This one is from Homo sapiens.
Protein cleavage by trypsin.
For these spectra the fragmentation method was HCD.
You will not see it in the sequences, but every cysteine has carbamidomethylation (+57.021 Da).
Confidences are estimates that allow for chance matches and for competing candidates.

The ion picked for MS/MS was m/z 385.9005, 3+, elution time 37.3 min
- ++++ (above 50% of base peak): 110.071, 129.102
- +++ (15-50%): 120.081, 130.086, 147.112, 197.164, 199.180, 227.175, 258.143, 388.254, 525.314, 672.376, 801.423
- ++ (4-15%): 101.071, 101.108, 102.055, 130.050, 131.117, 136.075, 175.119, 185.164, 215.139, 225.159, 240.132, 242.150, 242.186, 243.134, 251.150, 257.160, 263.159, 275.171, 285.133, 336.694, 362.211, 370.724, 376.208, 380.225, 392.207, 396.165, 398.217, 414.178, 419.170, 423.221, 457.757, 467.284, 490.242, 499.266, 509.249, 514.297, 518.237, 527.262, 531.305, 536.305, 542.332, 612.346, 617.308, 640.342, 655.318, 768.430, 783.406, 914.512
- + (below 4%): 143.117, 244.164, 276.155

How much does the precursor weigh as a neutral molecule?
1154.680 Da, i.e. (m/z − 1.00728) × 3.

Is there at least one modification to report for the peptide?
None to report.

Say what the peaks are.
  147.112 y1 +K
  275.171 y2 +Q
  388.254 y3 +I
  525.314 y4 +H
  263.159 y4(2+)
  672.376 y5 +F
  336.694 y5(2+)
  801.423 y6 +E
  914.512 y7 +L
  457.757 y7(2+)
  514.297 y8(2+) +L
  242.186 b2 +KL
  768.430 b6
  129.102 y1-18
  130.086 y1-17
  257.160 y2-18
  258.143 y2-17
  783.406 y6-18
  392.207 y6-18(2+)
  225.159 b2-17
  467.284 b4-17
  376.208 b6-17(2+)
  101.108 a1
  380.225 parent-17(3+)
  199.180 internal LL-28
  215.139 internal LE-28
  227.175 internal LL
  242.150 internal IQ
  243.134 internal LE
  251.150 internal HI
  285.133 internal FH
  396.165 internal EFH-18
  398.217 internal FHI
  414.178 internal EFH
  527.262 internal LEFH
  101.071 immonium Q
  102.055 immonium E
  110.071 immonium H
  120.081 immonium F

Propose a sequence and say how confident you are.
KLLEFHIQK
Reliability: secure, 99%
Other possibilities: none

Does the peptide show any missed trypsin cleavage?
Count: 1. Location: after K1.